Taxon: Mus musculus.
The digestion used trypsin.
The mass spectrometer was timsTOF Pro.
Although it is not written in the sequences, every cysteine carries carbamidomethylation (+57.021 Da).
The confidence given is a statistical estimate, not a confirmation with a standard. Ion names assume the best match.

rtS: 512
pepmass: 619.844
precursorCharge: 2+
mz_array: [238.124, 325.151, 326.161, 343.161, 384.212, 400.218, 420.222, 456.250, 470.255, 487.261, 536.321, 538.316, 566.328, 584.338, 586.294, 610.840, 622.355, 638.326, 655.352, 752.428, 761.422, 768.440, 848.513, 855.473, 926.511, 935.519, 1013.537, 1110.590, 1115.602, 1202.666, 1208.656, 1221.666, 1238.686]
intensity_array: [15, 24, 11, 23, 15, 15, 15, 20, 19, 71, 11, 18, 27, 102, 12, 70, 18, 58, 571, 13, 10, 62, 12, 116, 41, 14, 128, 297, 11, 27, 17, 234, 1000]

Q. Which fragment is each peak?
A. 487.261 is y5, 655.352 is y7, 768.440 is y8, 855.473 is y9, 926.511 is y10, 1013.537 is y11, 1110.590 is y12, 584.338 is b6, 752.428 is b8, 638.326 is y7-NH3, 566.328 is b6-H2O, 610.840 is precursor-H2O(2+), 1238.686 is precursor, 343.161 is PSAS internal

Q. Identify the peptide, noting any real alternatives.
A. KPSASLPAPSGAR
Chance of being right: 99%